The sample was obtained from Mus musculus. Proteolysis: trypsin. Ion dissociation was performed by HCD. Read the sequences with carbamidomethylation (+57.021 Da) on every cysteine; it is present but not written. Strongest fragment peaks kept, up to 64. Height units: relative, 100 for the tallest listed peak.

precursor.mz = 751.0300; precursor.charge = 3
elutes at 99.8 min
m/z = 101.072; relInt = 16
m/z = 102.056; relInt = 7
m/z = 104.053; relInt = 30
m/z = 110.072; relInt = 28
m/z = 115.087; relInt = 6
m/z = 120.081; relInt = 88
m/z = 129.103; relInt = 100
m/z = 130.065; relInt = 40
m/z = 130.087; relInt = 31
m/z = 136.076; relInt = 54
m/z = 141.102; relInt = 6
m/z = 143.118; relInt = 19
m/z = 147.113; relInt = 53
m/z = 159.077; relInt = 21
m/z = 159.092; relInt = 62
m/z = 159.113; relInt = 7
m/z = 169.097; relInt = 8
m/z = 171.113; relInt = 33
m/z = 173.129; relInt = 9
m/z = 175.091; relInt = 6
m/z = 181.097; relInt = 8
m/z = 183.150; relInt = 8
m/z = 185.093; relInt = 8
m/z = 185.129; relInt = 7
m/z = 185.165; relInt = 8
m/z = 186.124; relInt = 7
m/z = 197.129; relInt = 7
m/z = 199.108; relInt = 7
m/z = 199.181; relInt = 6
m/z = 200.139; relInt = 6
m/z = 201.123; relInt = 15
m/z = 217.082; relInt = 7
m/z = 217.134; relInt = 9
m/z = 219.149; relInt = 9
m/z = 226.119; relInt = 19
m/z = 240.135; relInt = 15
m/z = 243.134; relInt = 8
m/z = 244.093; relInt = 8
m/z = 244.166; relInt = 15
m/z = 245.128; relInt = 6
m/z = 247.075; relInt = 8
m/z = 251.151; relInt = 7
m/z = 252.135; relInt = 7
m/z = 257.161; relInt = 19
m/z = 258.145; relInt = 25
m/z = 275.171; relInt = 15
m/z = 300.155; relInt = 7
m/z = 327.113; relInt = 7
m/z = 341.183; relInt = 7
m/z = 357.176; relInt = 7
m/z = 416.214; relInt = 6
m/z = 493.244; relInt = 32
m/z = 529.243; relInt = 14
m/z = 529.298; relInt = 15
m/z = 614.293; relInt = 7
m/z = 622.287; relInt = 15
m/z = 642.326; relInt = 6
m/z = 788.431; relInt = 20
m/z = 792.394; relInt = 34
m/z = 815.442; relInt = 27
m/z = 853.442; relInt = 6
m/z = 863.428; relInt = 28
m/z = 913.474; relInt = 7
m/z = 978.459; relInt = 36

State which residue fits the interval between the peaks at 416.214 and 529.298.
Gap of 113.084 observed, consistent with residue mass 113.084 for leucine or isoleucine (L/I).

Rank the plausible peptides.
AKTDLPTWSAAMDAGLESMQK
Est. probability: 0.99

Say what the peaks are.
101.072 is imm Q, 102.056 is imm E, 104.053 is imm M, 129.103 is y1-H2O, 130.087 is y1-NH3, 147.113 is y1, 159.092 is imm W, 200.139 is b2, 244.093 is int DAG, 257.161 is y2-H2O, 258.145 is y2-NH3, 275.171 is y2, 300.155 is int GLE, 357.176 is int DAGL, 416.214 is b4, 493.244 is y4, 529.298 is b5, 614.293 is int PTWSAA, 622.287 is y5, 792.394 is y7, 863.428 is y8, 913.474 is b8, 978.459 is y9

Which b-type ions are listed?
b2, b4, b5 and b8.